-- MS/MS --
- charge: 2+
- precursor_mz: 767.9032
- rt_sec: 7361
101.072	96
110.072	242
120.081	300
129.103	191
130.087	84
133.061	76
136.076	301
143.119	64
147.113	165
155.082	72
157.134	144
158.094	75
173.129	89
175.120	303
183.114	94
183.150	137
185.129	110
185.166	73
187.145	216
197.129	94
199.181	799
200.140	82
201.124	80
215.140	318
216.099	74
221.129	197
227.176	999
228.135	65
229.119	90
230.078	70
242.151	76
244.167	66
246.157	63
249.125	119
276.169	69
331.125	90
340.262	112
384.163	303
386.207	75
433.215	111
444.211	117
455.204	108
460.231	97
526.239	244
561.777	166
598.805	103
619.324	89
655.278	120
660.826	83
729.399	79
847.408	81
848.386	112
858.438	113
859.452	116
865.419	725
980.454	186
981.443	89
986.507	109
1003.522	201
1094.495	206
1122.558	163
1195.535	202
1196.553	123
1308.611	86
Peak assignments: 133.061 is y1, 384.163 is y4, 455.204 is y5, 526.239 is y6, 655.278 is y7, 865.419 is y9, 433.215 is y9^2, 980.454 is y10, 1094.495 is y11, 1195.535 is y12, 1308.611 is y13, 227.176 is b2, 340.262 is b3, 230.078 is y3-17, 847.408 is y9-18, 848.386 is y9-17, 199.181 is a2, 187.145 is LT-28 internal, 197.129 is LT-18 internal, 215.140 is LT internal, 216.099 is TN internal, 331.125 is TND internal, 444.211 is LTND internal, 619.324 is PLEAAH internal, 110.072 is immonium H
Proposed peptide: LLLTNDPLEAAHGGN, 99%
Formula: C66H107N19O23 | Theoretical neutral mass: 1533.7787 Da | Matched intensity: 55% | Bonds covered: 10 of 14 | Protein's organism: Homo sapiens | Measured neutral mass: 1533.792 Da | Residues whose order the peaks leave open: P7-L8, H12-G14

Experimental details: Organism(s): Homo sapiens. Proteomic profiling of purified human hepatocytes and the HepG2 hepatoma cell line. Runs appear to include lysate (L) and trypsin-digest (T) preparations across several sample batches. Experimental condition: method: Q Exactive, LC-MS/MS. Acquired with HCD fragmentation.